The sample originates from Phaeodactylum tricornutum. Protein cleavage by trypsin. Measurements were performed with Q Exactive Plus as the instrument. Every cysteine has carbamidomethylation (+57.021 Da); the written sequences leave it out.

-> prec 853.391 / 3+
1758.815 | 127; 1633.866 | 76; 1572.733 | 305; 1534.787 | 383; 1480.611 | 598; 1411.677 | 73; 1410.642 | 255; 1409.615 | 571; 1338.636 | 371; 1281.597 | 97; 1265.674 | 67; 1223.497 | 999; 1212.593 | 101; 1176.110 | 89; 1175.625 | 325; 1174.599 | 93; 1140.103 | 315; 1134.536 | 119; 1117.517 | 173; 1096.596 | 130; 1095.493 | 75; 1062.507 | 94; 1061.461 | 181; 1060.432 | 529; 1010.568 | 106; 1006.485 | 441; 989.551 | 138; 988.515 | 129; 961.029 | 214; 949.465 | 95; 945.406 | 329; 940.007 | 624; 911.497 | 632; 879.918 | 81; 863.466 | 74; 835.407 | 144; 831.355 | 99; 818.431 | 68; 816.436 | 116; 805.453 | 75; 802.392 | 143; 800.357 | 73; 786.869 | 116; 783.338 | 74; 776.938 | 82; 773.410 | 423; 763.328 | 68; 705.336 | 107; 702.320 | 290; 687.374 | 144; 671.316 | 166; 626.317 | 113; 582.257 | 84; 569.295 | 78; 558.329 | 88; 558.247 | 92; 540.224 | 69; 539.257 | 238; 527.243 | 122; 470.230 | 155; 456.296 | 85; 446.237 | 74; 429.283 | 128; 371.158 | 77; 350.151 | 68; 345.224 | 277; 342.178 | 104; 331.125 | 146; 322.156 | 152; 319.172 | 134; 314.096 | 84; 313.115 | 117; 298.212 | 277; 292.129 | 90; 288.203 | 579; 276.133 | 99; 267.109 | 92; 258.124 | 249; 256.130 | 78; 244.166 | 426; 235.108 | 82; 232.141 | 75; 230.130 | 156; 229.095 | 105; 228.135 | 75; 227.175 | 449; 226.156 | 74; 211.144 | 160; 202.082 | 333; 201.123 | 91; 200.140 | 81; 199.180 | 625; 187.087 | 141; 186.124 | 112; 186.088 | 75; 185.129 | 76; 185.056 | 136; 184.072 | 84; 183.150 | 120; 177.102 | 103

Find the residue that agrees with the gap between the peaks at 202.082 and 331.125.
They sit 129.043 apart, and that matches glutamate (E) (residue mass 129.043).

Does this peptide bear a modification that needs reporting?
No, none.

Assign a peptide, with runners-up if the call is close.
  NSEGANNLWYAGFQGFDEEGKPK (confident, 99%)

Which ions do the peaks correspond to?
1006.485  y9
244.166  y2
1338.636  y12
202.082  b2
1572.733  y14
1117.517  y10-NH3
331.125  b3
687.374  y6
802.392  y7
185.056  b2-NH3
429.283  y4
1758.815  y15
1134.536  y10
313.115  b3-H2O
786.869  y14++
705.336  y13++
342.178  int(NNL)
276.133  int(AGF)
1281.597  y11
949.465  y8
292.129  int(YAG)
558.329  y5
184.072  b2-H2O
314.096  b3-NH3
879.918  y15++
226.156  y2-H2O
800.357  b8

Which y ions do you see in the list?
y2, y4, y5, y6, y7, y8, y9, y10, y11, y12, y13, y14 and y15.

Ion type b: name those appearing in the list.
b2, b3 and b8.